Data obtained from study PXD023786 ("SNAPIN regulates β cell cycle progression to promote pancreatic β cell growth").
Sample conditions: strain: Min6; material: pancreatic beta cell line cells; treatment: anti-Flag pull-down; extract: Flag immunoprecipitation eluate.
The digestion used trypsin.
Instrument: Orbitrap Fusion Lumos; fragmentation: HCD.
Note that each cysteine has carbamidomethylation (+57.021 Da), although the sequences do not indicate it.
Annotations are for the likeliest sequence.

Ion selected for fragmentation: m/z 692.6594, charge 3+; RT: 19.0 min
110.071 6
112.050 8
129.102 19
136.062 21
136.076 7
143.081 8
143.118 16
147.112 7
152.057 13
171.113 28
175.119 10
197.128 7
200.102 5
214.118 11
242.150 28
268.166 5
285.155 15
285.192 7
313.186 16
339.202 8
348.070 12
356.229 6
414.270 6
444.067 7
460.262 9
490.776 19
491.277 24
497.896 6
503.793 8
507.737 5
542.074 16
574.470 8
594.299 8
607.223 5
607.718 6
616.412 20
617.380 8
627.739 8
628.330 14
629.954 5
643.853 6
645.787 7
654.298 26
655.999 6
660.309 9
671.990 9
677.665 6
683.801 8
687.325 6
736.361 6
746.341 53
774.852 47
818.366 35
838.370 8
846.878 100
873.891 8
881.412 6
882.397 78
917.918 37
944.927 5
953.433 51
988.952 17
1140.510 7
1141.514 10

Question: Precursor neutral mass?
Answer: The neutral mass is 2074.956 Da, from (m/z − 1.00728) × 3.

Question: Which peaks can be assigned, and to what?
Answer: 175.119 -> y1, 460.262 -> y3, 654.298 -> y11²⁺, 746.341 -> y13²⁺, 774.852 -> y14²⁺, 818.366 -> y15²⁺, 846.878 -> y16²⁺, 882.397 -> y17²⁺, 917.918 -> y18²⁺, 953.433 -> y19²⁺, 988.952 -> y20²⁺, 171.113 -> b2, 242.150 -> b3, 313.186 -> b4, 645.787 -> y11-NH3²⁺, 838.370 -> y16-NH3²⁺, 873.891 -> y17-NH3²⁺, 944.927 -> y19-NH3²⁺, 143.118 -> a2, 285.192 -> a4, 143.081 -> int. AA, 200.102 -> int. AAG, 214.118 -> int. AAA, 285.155 -> int. AAAA, 110.071 -> imm H

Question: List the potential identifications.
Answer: VAAAAGSGPSPPCSPGHDRER (confidence 0.99)

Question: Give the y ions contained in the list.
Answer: y1, y3, y11, y13, y14, y15, y16, y17, y18, y19 and y20.

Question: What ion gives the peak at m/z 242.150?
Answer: The identity of the m/z 242.150 peak is b3: the first 3 residues (VAA), charge 1+.

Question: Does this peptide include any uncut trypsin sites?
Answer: Missed sites: 1, after R19.